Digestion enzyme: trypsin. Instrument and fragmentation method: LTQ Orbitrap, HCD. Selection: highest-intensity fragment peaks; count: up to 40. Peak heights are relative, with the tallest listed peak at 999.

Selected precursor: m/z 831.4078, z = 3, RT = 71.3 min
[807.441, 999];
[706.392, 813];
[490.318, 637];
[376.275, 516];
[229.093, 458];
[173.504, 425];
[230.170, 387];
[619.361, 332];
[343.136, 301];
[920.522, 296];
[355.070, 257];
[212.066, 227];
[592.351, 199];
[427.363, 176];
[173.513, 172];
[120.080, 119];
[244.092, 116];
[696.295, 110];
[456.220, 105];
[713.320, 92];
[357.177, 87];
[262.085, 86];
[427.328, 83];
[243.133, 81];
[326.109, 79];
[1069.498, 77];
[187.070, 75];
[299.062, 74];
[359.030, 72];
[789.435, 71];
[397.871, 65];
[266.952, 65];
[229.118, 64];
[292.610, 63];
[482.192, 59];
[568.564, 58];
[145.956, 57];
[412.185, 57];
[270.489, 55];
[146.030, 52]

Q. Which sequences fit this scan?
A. NNNIDAAIENIENM(+15.99)LTSENK(+229.16)
Match probability: 99%

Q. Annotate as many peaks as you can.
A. [(187.070, "internal DA"), (212.066, "b2-NH3+"), (229.093, "b2+"), (229.118, "internal ID"), (230.170, "whole tag"), (243.133, "internal IE"), (244.092, "internal EN"), (262.085, "internal NM(+15.99)"), (326.109, "b3-NH3+"), (343.136, "b3+"), (357.177, "internal IEN"), (376.275, "y1+"), (456.220, "b4+"), (490.318, "y2+"), (619.361, "y3+"), (696.295, "b7-NH3+"), (706.392, "y4+"), (713.320, "b7+"), (789.435, "y5-H2O+"), (807.441, "y5+"), (920.522, "y6+"), (1069.498, "b10+")]

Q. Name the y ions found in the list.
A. y1, y2, y3, y4, y5 and y6.